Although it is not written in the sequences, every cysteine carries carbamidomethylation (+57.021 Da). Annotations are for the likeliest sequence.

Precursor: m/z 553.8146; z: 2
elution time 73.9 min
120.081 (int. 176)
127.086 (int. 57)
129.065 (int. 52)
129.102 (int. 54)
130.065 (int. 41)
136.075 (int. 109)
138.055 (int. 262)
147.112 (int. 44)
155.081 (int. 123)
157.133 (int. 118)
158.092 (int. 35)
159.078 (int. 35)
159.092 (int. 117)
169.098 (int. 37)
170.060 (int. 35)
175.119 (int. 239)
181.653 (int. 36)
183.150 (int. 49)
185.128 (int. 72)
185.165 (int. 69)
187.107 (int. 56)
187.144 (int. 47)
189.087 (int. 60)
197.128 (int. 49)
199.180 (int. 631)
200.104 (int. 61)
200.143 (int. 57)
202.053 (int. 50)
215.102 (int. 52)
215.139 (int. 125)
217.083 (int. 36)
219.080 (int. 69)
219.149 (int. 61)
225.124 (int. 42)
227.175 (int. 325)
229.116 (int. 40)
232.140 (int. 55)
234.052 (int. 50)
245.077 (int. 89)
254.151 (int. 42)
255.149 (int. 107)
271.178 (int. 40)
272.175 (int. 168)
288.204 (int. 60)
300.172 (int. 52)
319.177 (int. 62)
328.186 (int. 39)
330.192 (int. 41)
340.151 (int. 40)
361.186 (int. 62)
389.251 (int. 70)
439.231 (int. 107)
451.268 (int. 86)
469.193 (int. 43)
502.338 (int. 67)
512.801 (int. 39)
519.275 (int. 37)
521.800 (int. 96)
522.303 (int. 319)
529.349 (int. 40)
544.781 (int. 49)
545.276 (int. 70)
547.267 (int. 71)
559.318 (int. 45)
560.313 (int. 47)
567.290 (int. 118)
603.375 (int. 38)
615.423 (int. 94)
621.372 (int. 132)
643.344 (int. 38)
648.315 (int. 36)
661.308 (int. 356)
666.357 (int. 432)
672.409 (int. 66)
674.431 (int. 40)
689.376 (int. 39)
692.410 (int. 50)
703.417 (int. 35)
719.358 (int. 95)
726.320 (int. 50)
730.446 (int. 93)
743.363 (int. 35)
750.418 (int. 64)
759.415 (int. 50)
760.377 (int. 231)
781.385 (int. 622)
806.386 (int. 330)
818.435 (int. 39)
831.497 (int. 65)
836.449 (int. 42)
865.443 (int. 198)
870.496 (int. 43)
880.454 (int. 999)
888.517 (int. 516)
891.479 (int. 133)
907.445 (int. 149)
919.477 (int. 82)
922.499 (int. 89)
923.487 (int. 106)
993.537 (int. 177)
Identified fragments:
175.12,y1 +R
439.23,y3 +YT
567.29,y4 +Q
666.36,y5 +V
781.39,y6 +D
880.45,y7 +V
993.54,y8 +L
227.18,b2 +LL
158.09,y1-NH3
199.18,a2
328.19,int LVD
136.08,Imm-Y
Match: LLVDVQYTR (confident)
Modifications: none | Elemental formula: C50H83N13O15 | Precursor error: +1.3 ppm | Explained intensity: 34% | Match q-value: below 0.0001 | Source protein: UvrABC system protein B (uvrB, P9WFC7) | Precursor neutral mass: 1105.615 Da | Stretches of unproven order: Y7-T8
Further peaks fit a co-eluting peptide: AGAFVNWEGR (2+), giving b2 129.07, b3 200.10, y2 232.14, y3 361.19, y4 547.27, y5 661.31, y6 760.38, y7 907.45

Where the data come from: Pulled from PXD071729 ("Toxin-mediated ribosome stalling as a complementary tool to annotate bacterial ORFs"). The sample was obtained from Mycobacterium tuberculosis H37Rv. The peptides result from digestion with trypsin. Instrument used: Orbitrap Eclipse.